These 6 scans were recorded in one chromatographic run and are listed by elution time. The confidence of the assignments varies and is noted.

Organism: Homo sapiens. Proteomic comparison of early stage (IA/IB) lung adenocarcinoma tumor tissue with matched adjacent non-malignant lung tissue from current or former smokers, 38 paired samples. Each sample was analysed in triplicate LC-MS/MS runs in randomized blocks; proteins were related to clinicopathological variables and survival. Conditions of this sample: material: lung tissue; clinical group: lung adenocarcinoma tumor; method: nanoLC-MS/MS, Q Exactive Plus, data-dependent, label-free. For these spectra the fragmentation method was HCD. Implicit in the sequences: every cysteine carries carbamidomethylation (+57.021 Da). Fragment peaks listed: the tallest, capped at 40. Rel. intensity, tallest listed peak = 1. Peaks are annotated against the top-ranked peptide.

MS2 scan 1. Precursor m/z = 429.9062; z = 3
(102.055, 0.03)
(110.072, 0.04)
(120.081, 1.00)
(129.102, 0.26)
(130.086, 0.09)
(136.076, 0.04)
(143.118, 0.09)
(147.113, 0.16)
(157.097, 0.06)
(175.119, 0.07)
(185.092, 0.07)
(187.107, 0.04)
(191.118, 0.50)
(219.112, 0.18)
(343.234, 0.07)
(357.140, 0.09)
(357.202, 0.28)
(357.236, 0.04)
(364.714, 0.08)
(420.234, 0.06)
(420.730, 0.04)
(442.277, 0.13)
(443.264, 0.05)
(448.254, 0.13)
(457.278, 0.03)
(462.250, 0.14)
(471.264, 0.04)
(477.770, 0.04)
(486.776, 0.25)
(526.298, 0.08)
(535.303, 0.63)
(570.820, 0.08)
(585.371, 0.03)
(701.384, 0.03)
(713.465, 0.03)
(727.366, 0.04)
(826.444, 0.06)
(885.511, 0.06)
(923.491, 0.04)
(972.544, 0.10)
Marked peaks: y1+ 147.113, y3+ 343.234, y4+ 457.278, y5+ 585.371, y6+ 713.465, y6++ 357.236, y8+ 885.511, y8++ 443.264, y9+ 972.544, y9++ 486.776, y10++ 535.303, y10+++ 357.202, y11++ 570.820, b2+ 219.112, y1-H2O+ 129.102, y1-NH3+ 130.086, y9-H2O++ 477.770, y10-H2O++ 526.298, a2+ 191.118, internal-PS-CO 157.097, internal-PS 185.092, internal-PSGD 357.140, imm. F 120.081
Best candidate: FAPSGDKKNPVK - 99%
Error: -1.2 ppm
Intensity explained: 79%
Bond coverage: 9 of 11
From protein: Protein disulfide-isomerase A4 (PDIA4, P13667)
Neutral mass: 1286.697 Da

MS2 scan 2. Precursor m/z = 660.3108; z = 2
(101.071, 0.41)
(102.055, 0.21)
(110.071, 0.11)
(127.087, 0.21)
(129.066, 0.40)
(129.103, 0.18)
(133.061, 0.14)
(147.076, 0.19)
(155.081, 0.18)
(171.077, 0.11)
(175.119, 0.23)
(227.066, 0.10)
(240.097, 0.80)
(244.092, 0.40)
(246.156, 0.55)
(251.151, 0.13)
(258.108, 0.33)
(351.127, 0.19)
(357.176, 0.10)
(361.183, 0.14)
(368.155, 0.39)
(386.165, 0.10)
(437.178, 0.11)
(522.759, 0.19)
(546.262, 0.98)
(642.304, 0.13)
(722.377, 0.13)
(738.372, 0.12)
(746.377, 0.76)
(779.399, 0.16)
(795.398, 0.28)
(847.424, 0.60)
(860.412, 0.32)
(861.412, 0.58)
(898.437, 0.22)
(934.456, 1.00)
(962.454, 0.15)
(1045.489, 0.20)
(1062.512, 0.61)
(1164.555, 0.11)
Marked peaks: y1+ 175.119, y2+ 246.156, y3+ 361.183, y5+ 546.262, y7+ 746.377, y8+ 847.424, y9+ 934.456, y10+ 1062.512, b2+ 258.108, b3+ 386.165, y10-NH3+ 1045.489, y10-H2O++ 522.759, b2-H2O+ 240.097, b3-H2O+ 368.155, a1+ 102.055, internal-QD 244.092, imm. Q 101.071
Best candidate: EQQSTSLGQDAR - 99%
Error: -3.2 ppm
Intensity explained: 64%
Bond coverage: 8 of 11
From protein: Laminin subunit alpha-5 (LAMA5, O15230)
Neutral mass: 1318.607 Da

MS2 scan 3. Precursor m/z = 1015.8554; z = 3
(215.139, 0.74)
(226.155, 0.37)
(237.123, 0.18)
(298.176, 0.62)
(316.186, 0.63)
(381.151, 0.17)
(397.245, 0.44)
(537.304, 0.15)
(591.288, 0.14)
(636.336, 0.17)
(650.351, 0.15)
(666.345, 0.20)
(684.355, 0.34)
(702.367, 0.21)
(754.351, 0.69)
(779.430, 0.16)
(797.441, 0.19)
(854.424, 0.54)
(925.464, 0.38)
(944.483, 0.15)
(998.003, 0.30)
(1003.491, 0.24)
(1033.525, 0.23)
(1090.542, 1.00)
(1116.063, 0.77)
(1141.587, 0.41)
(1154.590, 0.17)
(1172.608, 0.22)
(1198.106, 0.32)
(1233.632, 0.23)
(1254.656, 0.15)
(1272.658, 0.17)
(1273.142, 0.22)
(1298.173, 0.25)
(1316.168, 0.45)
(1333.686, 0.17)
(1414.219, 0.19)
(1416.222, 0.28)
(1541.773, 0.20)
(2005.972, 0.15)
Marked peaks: y2+ 237.123, y6+ 650.351, y10+ 1090.542, y19+ 2005.972, y19++ 1003.491, y21++ 1116.063, y22++ 1172.608, y25++ 1316.168, y27++ 1416.222, y27+++ 944.483, b2+ 215.139, b3+ 316.186, b7+ 702.367, b3-H2O+ 298.176, b4-H2O+ 397.245, b7-H2O+ 684.355, b8-H2O+ 797.441, internal-PK 226.155
Best candidate: TITVSAELPKPSISSN[Deamidated]NSKPVEDKDAVAF - 45%; else TITVSAELPKPSISSNN[Deamidated]SKPVEDKDAVAF - 45%
The peaks do not settle the modification site.
From protein: Cell adhesion molecule CEACAM5 (CEACAM5, P06731)
Neutral mass: 3044.544 Da

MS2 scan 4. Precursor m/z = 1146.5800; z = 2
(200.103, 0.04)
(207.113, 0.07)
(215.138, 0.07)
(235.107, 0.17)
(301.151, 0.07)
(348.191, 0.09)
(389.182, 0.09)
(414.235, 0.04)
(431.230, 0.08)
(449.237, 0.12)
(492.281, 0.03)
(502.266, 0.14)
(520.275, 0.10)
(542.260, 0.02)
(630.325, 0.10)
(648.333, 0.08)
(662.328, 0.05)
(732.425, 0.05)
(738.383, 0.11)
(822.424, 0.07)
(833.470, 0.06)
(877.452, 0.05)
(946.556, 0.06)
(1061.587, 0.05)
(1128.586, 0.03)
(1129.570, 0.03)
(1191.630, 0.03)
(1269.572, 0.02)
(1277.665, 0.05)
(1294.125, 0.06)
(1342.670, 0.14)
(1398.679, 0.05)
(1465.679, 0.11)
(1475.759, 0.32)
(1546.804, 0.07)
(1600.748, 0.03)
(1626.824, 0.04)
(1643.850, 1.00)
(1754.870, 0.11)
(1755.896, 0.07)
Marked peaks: y7+ 732.425, y8+ 833.470, y9+ 946.556, y10+ 1061.587, y12+ 1277.665, y14+ 1475.759, y14++ 738.383, y15+ 1546.804, y16+ 1643.850, y16++ 822.424, b2+ 235.107, b3+ 348.191, b4+ 449.237, b5+ 520.275, b6+ 648.333, y16-NH3+ 1626.824, y17-NH3+ 1754.870, y17-H2O++ 877.452, b4-H2O+ 431.230, b5-H2O+ 502.266, b6-H2O+ 630.325, a2+ 207.113, a5+ 492.281, internal-AQ 200.103, internal-LT 215.138, internal-TAQ 301.151, internal-LTAQ 414.235
Best candidate: AYLTAQPAPTSEDLTSATNIVK picked at isotope +1 - 90%
Intensity explained: 82%
Bond coverage: 12 of 21
From protein: Alpha-2-macroglobulin (A2M, P01023)
Neutral mass: 2291.145 Da (M+1 peak)

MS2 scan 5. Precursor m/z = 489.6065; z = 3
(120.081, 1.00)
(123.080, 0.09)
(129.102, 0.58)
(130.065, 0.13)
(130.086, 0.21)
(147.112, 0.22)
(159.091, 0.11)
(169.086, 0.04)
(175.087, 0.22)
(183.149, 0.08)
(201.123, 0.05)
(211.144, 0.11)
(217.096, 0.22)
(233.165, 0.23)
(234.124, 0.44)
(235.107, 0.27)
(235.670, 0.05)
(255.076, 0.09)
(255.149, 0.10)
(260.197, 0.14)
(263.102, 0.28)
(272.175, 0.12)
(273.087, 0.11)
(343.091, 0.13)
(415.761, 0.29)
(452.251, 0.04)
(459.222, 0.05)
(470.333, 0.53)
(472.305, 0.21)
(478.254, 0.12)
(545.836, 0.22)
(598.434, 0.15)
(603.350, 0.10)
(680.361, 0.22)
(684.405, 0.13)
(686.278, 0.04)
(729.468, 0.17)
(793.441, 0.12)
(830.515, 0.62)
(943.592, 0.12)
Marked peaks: y1+ 147.112, y2+ 260.197, y4+ 470.333, y4++ 235.670, y5+ 598.434, y6+ 729.468, y7+ 830.515, y7++ 415.761, y8+ 943.592, y8++ 472.305, y9++ 545.836, y10++ 603.350, y1-H2O+ 129.102, y1-NH3+ 130.086, a2+ 234.124, internal-PI-CO 183.149, internal-PI 211.144, internal-FD-CO 235.107, internal-FD 263.102, imm. F 120.081
Best candidate: NFDFITMKPILK - 99%
Error: -1.8 ppm
Intensity explained: 71%
Bond coverage: 9 of 11
From protein: Phospholipase B-like 1 (PLBD1, Q6P4A8)
Neutral mass: 1465.798 Da

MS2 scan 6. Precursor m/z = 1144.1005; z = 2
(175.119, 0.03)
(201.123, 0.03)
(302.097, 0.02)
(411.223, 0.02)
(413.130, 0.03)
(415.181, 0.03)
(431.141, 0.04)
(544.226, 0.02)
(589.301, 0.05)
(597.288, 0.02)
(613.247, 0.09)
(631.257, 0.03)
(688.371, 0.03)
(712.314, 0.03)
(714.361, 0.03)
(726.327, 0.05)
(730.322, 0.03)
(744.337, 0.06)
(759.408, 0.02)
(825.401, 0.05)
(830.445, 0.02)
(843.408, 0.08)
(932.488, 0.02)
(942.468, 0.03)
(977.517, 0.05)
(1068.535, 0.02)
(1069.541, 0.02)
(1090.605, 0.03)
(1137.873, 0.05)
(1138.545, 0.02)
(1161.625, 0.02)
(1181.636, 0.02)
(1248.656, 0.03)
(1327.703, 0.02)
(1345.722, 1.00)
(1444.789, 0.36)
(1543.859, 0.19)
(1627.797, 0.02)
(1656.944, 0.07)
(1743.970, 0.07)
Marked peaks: y1+ 175.119, y6+ 589.301, y7+ 688.371, y8+ 759.408, y9+ 830.445, y10+ 977.517, y11+ 1090.605, y12+ 1161.625, y13+ 1248.656, y14+ 1345.722, y15+ 1444.789, y16+ 1543.859, y17+ 1656.944, y18+ 1743.970, b4+ 431.141, b5+ 544.226, b6+ 631.257, b7+ 744.337, b8+ 843.408, b9+ 942.468, y14-H2O+ 1327.703, b4-H2O+ 413.130, b6-H2O+ 613.247, b7-H2O+ 726.327, b8-H2O+ 825.401, internal-LS 201.123, internal-DAD 302.097, internal-DADL 415.181
Best candidate: EDADLSLVVPSALFAAVGTAGQR - 99%
Error: +0.4 ppm
Intensity explained: 89%
Bond coverage: 15 of 22
From protein: Alpha-aminoadipic semialdehyde dehydrogenase (ALDH7A1, P49419)
Neutral mass: 2286.186 Da